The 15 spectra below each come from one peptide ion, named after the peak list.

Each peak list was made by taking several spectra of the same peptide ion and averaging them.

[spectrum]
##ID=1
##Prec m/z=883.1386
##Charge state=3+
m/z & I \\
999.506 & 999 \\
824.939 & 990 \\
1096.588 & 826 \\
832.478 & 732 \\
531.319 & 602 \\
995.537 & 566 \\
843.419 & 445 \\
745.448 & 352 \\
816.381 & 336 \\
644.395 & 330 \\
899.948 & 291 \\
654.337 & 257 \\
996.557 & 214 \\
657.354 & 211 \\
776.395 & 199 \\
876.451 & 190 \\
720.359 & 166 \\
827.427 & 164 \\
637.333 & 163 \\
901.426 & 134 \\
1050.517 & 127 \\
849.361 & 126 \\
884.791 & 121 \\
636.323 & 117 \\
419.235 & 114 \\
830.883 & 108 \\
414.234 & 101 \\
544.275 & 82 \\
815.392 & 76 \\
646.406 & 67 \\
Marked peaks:
531.319 y5
644.395 y6
745.448 y7
832.478 y8
995.537 y9
824.939 y15++
544.275 b5
657.354 b6
843.419 b8
999.506 b10
654.337 PLDNIT internal
996.557 y9 M+1
Candidate: LALDMLDAGVPLDNITYSTLITAAR
Conf.: 90%
Monoisotopic mass: 2646.3939 Da

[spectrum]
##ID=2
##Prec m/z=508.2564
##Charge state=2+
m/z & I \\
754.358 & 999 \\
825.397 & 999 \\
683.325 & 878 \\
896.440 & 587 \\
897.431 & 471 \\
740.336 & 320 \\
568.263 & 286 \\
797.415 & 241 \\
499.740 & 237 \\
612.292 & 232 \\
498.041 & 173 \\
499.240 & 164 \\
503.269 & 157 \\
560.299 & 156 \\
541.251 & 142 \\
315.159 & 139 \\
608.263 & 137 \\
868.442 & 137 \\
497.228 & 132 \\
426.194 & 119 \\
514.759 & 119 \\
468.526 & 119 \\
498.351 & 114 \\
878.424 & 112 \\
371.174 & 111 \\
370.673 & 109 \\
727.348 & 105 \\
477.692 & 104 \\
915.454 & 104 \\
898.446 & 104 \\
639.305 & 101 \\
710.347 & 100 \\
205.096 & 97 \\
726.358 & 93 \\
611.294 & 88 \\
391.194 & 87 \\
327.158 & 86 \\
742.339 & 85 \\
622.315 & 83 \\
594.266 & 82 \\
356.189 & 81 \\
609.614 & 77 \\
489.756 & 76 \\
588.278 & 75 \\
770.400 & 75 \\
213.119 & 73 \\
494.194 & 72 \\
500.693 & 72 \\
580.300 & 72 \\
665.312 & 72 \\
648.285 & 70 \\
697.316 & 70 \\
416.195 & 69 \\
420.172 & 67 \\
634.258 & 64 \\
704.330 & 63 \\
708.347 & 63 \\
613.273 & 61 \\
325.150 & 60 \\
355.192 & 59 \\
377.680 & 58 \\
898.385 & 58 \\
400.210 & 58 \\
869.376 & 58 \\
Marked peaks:
355.192 b3
541.251 b5
612.292 b6
683.325 b7
754.358 b8
377.680 b8++
825.397 b9
896.440 b10
315.159 y4-H2O
740.336 y9-H2O
869.376 y10-H2O
594.266 b6-H2O
665.312 b7-H2O
878.424 b10-H2O
726.358 a8
868.442 a10
499.240 precursor-H2O++
499.740 precursor-NH3++
426.194 PEGAA internal
497.228 PEGAAA internal
897.431 b10 M+1
898.446 b10 M+2
Candidate: KEPEGAAAAAT
Conf.: 99%
Monoisotopic mass: 1014.4982 Da

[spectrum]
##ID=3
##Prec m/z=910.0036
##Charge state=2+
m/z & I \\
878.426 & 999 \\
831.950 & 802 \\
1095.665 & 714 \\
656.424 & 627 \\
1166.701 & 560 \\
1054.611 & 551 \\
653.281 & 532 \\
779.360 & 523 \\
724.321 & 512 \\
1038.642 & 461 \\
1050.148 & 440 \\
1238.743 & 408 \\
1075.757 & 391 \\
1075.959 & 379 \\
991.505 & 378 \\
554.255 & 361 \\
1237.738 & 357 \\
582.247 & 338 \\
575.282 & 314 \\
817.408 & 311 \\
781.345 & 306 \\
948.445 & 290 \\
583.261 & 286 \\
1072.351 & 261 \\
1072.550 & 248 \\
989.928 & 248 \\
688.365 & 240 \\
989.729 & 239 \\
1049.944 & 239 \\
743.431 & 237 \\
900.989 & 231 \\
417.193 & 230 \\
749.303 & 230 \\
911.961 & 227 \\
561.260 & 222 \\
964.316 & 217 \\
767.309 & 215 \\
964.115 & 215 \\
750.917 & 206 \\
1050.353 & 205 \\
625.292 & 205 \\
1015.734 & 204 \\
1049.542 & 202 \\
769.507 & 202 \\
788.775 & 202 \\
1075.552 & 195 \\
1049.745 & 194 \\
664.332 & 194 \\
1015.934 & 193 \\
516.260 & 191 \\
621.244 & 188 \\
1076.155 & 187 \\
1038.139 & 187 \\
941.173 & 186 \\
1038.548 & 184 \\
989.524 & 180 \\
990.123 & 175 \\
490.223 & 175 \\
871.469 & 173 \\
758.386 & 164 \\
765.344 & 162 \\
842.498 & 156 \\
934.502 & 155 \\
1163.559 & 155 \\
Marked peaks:
656.424 y6
769.507 y7
1038.642 y10
1095.665 y11
1166.701 y12
1237.738 y13
831.950 y16++
582.247 b5
653.281 b6
724.321 b7
781.345 b8
1163.559 b12
554.255 a5
625.292 a6
900.989 precursor-H2O++
1238.743 y13 M+1
Candidate: GVYN[Deamidated]FAAGPATLPLSVLK
Conf.: 90%
Monoisotopic mass: 1817.9927 Da

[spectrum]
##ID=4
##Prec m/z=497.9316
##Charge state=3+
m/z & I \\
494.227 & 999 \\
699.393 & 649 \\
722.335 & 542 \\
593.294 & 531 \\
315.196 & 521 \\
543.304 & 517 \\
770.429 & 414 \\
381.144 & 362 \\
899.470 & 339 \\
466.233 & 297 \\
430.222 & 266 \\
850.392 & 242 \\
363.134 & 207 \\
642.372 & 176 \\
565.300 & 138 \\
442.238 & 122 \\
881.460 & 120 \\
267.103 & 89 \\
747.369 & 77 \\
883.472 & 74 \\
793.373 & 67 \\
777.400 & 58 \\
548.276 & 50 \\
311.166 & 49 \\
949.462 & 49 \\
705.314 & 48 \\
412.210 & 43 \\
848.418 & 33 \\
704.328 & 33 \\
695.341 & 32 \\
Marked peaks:
315.196 y3
430.222 y4
543.304 y5
642.372 y6
699.393 y7
770.429 y8
899.470 y9
267.103 b2
381.144 b3
494.227 b4
593.294 b5
722.335 b6
793.373 b7
850.392 b8
949.462 b9
412.210 y4-H2O
881.460 y9-H2O
363.134 b3-H2O
704.328 b6-H2O
705.314 b6-NH3
466.233 b9-H2O++
565.300 a5
Candidate: HENLVEAGVIDPAK
Conf.: 99%
Monoisotopic mass: 1490.7729 Da

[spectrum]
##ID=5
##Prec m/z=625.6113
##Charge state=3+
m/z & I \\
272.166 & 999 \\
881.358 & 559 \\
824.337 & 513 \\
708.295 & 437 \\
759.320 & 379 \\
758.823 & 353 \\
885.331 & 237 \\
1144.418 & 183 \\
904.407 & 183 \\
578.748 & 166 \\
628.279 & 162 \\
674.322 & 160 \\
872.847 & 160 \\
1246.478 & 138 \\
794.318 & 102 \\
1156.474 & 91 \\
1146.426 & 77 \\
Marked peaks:
272.166 y2
674.322 y6
904.407 y8
1156.474 y10
578.748 y10++
628.279 y11++
708.295 y12++
758.823 y13++
824.337 y14++
881.358 y15++
872.847 y15-NH3++
759.320 y13++ M+1
Candidate: INMTC[Carbamidomethyl]VN[Deamidated]HETGMVDPR
Conf.: 99%
Monoisotopic mass: 1873.8121 Da

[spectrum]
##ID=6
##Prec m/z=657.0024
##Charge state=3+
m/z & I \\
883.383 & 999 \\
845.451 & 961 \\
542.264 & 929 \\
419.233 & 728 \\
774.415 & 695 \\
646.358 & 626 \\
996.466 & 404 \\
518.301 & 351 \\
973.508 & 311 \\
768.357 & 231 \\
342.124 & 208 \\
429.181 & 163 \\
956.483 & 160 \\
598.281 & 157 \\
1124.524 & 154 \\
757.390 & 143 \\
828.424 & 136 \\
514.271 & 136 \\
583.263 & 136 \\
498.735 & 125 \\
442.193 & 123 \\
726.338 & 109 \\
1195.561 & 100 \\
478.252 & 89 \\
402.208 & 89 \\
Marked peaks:
419.233 y3
518.301 y4
646.358 y5
774.415 y6
845.451 y7
973.508 y8
429.181 b3
542.264 b4
768.357 b6
883.383 b7
442.193 b7++
996.466 b8
498.735 b8++
1124.524 b9
1195.561 b10
598.281 b10++
726.338 b12++
402.208 y3-NH3
757.390 y6-NH3
828.424 y7-NH3
956.483 y8-NH3
514.271 a4
342.124 PED internal
583.263 PEDLQ internal
Candidate: HQYLPEDLQAQQVPFR
Conf.: 99%
Monoisotopic mass: 1967.9854 Da

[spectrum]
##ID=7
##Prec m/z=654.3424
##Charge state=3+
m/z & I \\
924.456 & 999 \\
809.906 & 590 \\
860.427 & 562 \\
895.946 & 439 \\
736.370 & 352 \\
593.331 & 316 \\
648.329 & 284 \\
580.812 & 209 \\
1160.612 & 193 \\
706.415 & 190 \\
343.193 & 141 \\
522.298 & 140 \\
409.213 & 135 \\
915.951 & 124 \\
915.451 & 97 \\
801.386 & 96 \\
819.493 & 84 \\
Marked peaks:
409.213 y3
522.298 y4
593.331 y5
706.415 y6
819.493 y7
1160.612 y10
580.812 y10++
736.370 y13++
809.906 y14++
860.427 y15++
895.946 y16++
924.456 y17++
343.193 b4
801.386 b8
915.451 y17-H2O++
915.951 y17-NH3++
648.329 precursor-H2O+++
Candidate: LGATFSSHPN[Deamidated]ELIALFSR
Conf.: 99%
Monoisotopic mass: 1960.0054 Da; Protein match: Sucrose synthase 1 (SH-1, P04712); Protein positions: 15-32

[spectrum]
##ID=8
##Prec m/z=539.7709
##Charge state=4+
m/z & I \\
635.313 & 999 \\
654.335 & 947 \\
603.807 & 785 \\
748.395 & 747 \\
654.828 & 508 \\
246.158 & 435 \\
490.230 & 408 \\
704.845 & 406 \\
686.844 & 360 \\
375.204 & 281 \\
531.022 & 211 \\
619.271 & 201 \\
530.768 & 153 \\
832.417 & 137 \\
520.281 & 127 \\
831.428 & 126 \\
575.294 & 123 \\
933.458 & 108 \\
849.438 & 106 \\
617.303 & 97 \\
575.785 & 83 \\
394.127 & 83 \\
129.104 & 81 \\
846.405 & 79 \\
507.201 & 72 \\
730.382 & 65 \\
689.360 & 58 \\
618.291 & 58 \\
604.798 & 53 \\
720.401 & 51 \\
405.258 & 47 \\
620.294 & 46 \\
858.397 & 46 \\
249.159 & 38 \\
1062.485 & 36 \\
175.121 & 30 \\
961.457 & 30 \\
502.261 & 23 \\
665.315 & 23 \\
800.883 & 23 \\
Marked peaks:
175.121 y1
246.158 y2
375.204 y3
490.230 y4
619.271 y5
846.405 y7
575.294 y9++
603.807 y10++
654.335 y11++
704.845 y12++
405.258 b3
520.281 b4
635.313 b5
748.395 b6
849.438 b7
617.303 b5-H2O
618.291 b5-NH3
730.382 b6-H2O
831.428 b7-H2O
832.417 b7-NH3
933.458 b8-NH3
720.401 a6
394.127 YDD internal
654.828 y11++ M+1
Candidate: KLYDDLTTGFRNLEDEAR
Conf.: 99%
Monoisotopic mass: 2155.0546 Da; Protein match: V-type proton ATPase catalytic subunit A (P49087); Protein positions: 544-561

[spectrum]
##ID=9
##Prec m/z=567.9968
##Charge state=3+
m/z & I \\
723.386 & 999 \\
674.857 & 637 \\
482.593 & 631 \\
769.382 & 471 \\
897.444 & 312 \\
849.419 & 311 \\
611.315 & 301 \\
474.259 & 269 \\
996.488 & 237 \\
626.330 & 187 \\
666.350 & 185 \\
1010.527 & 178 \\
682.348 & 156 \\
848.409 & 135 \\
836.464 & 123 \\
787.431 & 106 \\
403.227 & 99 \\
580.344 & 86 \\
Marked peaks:
403.227 y3
474.259 y4
611.315 y5
682.348 y6
769.382 y7
897.444 y8
1010.527 y9
626.330 y12++
674.857 y13++
723.386 y14++
482.593 y14+++
787.431 y15++
666.350 y13-NH3++
580.344 PGAILQ internal
Candidate: KKPPGAILQSAHAVER
Conf.: 99%
Monoisotopic mass: 1700.9686 Da

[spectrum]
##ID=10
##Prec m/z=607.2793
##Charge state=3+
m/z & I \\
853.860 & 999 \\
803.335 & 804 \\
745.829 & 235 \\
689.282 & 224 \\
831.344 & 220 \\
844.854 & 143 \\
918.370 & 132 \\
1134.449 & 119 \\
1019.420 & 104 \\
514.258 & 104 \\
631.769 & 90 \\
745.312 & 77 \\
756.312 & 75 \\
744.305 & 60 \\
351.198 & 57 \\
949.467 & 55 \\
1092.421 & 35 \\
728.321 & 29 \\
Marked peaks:
351.198 y3
514.258 y4
744.305 y6
831.344 y7
918.370 y8
1019.420 y9
1134.449 y10
631.769 y11++
689.282 y12++
745.829 y13++
803.335 y14++
853.860 y15++
844.854 y15-H2O++
Candidate: ITDIDKDTSSDDYFGK
Conf.: 99%
Monoisotopic mass: 1818.8160 Da

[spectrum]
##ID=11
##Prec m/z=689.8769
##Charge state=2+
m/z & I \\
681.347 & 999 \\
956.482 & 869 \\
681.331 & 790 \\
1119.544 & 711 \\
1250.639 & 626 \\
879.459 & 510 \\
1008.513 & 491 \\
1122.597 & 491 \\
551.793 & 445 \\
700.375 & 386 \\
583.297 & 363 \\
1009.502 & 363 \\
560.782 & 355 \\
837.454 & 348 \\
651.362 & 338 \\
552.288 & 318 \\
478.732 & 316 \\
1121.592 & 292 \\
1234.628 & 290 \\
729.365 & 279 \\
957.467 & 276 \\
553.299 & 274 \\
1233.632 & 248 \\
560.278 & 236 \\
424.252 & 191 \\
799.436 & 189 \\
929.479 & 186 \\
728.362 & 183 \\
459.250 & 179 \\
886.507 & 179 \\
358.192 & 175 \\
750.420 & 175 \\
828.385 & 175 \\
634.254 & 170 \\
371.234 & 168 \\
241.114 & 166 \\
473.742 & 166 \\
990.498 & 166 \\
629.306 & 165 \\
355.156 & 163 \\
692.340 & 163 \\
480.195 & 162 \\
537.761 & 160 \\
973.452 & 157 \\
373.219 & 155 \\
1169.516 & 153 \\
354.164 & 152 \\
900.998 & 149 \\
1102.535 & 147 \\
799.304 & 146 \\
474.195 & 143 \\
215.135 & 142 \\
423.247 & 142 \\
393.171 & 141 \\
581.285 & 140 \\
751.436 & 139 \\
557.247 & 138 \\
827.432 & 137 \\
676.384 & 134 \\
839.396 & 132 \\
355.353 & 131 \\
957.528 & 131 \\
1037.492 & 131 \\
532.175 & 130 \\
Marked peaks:
423.247 y3
552.288 y4
651.362 y5
750.420 y6
879.459 y7
1008.513 y8
1121.592 y9
1250.639 y10
371.234 b3
629.306 b5
728.362 b6
827.432 b7
956.482 b8
478.732 b8++
1119.544 b9
560.278 b9++
990.498 y8-H2O
1233.632 y10-NH3
241.114 b2-NH3
1102.535 b9-NH3
700.375 a6
799.436 a7
681.347 precursor-NH3++
1009.502 y8 M+1
1234.628 y10-NH3 M+1
Candidate: KELEEVVEYLK
Conf.: 99%
Monoisotopic mass: 1377.7391 Da

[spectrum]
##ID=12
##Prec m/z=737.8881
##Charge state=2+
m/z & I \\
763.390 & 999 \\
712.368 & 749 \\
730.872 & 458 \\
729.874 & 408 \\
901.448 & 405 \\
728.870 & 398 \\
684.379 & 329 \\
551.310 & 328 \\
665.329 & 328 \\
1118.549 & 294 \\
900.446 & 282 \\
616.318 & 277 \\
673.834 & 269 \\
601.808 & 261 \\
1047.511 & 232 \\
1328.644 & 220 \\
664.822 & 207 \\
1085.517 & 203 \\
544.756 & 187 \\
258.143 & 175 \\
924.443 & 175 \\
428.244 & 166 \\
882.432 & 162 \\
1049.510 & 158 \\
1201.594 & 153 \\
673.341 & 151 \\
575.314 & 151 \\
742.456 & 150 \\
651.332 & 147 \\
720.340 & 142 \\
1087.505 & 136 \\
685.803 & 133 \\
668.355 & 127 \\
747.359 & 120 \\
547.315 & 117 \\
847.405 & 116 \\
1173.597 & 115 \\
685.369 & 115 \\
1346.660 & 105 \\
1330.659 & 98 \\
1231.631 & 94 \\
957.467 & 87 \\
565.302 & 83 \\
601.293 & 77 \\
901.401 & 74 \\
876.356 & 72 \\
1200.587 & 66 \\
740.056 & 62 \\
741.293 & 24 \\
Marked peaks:
551.310 y4
763.390 y6
900.446 y7
1047.511 y8
1118.549 y9
1231.631 y10
616.318 y10++
1346.660 y11
673.834 y11++
428.244 b4
575.314 b5
712.368 b6
924.443 b8
1087.505 b9
1200.587 b10
1328.644 b11
664.822 b11++
258.143 y2-NH3
882.432 y7-H2O
547.315 a5
684.379 a6
728.870 precursor-H2O++
665.329 b11++ M+1
Candidate: KDLAFHPDYLQK
Conf.: 99%
Monoisotopic mass: 1473.7616 Da

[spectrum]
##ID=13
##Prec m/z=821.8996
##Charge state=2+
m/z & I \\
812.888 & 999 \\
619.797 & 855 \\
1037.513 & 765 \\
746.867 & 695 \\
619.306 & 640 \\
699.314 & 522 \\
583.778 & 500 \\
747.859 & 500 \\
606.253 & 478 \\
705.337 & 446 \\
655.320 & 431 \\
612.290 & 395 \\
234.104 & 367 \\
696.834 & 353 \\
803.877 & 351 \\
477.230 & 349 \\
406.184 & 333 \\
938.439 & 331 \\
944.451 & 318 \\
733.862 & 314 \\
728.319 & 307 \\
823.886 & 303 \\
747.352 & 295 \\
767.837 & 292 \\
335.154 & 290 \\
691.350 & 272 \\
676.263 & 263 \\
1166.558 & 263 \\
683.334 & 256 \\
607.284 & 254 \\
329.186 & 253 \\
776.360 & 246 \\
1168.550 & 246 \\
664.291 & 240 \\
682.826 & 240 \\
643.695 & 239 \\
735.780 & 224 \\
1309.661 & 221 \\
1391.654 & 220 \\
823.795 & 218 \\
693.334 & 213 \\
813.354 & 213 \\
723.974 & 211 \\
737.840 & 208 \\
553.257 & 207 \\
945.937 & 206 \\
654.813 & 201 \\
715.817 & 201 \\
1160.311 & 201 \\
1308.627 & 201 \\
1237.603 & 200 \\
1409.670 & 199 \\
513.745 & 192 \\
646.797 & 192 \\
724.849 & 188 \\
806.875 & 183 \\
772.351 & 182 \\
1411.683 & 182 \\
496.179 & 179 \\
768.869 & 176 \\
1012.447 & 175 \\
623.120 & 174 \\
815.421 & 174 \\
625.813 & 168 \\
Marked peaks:
234.104 y2
335.154 y3
406.184 y4
477.230 y5
606.253 y6
705.337 y7
776.360 y8
944.451 y10
612.290 b6
699.314 b7
938.439 b10
1037.513 b11
1166.558 b12
583.778 b12++
1237.603 b13
619.306 b13++
1308.627 b14
654.813 b14++
1409.670 b15
1391.654 b15-H2O
696.834 b15-NH3++
746.867 b16-H2O++
747.352 b16-NH3++
812.888 precursor-H2O++
813.354 precursor-NH3++
553.257 PAESPA internal
619.797 b13++ M+1
747.859 b16-NH3++ M+1
Candidate: KADPAESPAAVEAATTN
Conf.: 99%
Monoisotopic mass: 1641.7846 Da

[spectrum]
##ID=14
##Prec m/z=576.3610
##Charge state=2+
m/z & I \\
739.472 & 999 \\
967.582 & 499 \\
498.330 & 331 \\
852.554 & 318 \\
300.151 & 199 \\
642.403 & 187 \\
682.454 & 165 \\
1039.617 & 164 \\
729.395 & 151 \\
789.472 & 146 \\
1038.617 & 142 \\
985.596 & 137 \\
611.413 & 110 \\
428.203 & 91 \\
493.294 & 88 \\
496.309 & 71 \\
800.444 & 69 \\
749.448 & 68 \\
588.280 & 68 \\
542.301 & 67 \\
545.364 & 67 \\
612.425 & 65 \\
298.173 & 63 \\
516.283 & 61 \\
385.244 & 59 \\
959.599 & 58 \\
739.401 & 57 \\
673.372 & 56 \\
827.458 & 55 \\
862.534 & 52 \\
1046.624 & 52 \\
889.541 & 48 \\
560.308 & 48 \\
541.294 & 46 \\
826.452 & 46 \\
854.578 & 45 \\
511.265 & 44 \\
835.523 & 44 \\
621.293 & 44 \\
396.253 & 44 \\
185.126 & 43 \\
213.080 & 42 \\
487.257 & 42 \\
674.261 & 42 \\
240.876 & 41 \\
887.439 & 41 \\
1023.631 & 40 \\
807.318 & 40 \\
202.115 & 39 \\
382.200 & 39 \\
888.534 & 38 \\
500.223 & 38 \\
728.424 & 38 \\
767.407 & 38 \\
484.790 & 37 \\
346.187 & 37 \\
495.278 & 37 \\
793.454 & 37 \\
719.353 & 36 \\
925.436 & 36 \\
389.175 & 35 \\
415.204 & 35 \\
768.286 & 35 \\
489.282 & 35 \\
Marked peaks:
498.330 y4
611.413 y5
682.454 y6
739.472 y7
852.554 y8
967.582 y9
1038.617 y10
185.126 b2
300.151 b3
541.294 b6
835.523 y8-NH3
612.425 y5 M+1
1039.617 y10 M+1
Candidate: IADLGALPLLR
Conf.: 99%
Monoisotopic mass: 1150.7074 Da

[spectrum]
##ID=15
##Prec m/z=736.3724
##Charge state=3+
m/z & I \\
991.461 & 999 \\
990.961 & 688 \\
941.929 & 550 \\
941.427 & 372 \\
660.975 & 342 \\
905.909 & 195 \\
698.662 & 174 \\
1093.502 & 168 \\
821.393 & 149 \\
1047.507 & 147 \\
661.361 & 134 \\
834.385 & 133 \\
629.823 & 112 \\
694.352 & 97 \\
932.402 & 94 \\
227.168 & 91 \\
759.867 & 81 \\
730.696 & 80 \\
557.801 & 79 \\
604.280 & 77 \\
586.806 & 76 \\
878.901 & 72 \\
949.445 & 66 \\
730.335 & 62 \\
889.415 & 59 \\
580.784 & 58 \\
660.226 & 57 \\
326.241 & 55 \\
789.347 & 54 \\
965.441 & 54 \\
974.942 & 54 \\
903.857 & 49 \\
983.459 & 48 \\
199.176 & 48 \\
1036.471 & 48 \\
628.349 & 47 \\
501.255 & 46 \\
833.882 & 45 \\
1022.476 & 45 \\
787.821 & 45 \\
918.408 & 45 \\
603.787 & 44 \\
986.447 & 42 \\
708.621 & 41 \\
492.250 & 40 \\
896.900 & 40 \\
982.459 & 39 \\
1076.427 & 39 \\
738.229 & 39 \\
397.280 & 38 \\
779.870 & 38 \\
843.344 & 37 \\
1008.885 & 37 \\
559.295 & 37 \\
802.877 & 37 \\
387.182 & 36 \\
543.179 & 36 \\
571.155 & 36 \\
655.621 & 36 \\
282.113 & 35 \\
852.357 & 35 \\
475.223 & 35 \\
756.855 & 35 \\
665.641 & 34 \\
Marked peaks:
661.361 y6
821.393 y7
949.445 y8
475.223 y8++
1036.471 y9
1093.502 y10
603.787 y11++
833.882 y15++
905.909 y17++
941.427 y18++
990.961 y19++
660.975 y19+++
1047.507 y20++
698.662 y20+++
227.168 b2
326.241 b3
397.280 b4
501.255 b10++
557.801 b11++
629.823 b13++
932.402 y8-NH3
756.855 y14-NH3++
896.900 y17-H2O++
982.459 y19-NH3++
492.250 b10-H2O++
965.441 b19-H2O++
1022.476 b20-NH3++
199.176 a2
730.696 precursor-NH3+++
282.113 GSH internal
941.929 y18++ M+1
991.461 y19++ M+1
Candidate: ILVAGSHAHDLGSQC[Carbamidomethyl]GGWTIK
Conf.: 99%
Monoisotopic mass: 2206.0953 Da

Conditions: The sample was prepared from Zea mays. The fragmentation method was CID.